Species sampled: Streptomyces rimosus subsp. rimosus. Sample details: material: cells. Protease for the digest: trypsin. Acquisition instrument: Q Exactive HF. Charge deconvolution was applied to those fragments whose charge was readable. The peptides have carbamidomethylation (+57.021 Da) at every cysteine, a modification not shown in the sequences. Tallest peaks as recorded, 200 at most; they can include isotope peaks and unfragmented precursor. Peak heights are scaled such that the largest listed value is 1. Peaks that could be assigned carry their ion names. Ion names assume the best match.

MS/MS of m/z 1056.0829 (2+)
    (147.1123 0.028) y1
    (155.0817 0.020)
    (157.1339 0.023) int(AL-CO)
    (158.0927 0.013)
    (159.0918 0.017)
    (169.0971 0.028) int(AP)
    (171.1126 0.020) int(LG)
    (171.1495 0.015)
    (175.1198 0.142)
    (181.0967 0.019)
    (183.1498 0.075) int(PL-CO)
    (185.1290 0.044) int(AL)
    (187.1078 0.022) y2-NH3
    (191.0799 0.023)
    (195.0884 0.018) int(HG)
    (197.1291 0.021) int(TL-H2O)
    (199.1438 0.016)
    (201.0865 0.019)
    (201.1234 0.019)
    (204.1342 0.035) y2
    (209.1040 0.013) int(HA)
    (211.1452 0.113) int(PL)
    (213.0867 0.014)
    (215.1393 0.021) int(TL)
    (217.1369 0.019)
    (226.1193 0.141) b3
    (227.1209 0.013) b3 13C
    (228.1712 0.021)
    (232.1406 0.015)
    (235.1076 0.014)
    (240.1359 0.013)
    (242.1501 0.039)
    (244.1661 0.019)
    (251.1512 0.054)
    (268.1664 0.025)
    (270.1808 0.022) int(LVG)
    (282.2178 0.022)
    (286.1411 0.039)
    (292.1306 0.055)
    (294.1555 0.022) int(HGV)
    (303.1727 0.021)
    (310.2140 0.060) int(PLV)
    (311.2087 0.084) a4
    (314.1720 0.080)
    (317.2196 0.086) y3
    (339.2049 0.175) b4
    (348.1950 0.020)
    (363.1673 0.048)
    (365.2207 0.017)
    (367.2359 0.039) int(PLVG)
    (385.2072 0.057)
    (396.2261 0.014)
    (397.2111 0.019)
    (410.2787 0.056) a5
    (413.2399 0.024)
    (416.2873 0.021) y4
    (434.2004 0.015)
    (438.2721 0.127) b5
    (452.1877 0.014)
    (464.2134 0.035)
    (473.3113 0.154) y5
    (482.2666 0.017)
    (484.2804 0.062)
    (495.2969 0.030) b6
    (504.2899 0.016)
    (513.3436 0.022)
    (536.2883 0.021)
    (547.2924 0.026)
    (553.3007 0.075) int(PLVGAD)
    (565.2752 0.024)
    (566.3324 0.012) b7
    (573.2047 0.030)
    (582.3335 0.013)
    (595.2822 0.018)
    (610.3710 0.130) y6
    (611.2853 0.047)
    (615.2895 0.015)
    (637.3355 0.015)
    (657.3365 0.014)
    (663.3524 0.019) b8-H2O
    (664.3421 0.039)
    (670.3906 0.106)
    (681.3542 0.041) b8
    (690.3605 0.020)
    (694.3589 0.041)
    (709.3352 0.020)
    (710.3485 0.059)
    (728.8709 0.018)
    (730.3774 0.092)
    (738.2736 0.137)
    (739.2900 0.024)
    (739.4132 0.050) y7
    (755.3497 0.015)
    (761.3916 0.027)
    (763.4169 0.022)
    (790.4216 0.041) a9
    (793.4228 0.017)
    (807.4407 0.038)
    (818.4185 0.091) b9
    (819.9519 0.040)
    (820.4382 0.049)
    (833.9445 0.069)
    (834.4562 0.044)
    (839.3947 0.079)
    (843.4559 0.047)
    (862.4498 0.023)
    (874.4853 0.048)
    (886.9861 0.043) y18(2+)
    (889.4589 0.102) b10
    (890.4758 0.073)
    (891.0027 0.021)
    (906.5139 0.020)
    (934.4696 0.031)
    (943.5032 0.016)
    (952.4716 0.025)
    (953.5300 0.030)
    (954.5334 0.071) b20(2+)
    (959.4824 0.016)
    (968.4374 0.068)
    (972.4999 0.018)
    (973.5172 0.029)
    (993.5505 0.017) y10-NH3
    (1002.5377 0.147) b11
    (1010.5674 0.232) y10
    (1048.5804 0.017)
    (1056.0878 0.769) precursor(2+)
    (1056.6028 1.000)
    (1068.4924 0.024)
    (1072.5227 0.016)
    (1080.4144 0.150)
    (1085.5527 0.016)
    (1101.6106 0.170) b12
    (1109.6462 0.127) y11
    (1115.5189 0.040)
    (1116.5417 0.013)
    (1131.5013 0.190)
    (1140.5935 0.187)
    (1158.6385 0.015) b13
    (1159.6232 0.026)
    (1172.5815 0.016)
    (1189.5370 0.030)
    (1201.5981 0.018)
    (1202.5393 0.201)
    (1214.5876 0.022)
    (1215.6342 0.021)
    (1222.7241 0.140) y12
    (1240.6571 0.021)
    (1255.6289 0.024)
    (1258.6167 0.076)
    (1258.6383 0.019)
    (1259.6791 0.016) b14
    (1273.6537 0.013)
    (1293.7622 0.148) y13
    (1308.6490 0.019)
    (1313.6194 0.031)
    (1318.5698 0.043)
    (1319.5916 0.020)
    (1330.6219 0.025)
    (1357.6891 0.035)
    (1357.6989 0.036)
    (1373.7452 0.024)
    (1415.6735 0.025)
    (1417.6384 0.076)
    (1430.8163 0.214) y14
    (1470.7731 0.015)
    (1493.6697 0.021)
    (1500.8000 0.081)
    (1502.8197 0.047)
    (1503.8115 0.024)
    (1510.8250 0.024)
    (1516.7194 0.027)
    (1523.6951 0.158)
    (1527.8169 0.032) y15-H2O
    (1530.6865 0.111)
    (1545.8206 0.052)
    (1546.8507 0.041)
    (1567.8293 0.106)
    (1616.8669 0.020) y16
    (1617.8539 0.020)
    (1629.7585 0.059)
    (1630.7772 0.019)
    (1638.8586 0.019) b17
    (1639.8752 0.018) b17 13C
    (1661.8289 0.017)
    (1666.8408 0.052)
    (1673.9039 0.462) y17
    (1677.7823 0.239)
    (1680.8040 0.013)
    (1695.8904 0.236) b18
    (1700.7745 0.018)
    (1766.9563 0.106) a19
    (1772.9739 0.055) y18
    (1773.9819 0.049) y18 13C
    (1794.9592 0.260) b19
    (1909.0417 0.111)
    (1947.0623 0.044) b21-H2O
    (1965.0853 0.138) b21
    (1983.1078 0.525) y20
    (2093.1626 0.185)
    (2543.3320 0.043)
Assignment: GAPLVGADHALVGTLEHGVLGK
Certainty: 99%
Not ruled out: none
Modifications: none
Elemental formula: C94H155N27O28
Organism: Streptomyces rimosus
Order not fixed by the main ion series: G1-A2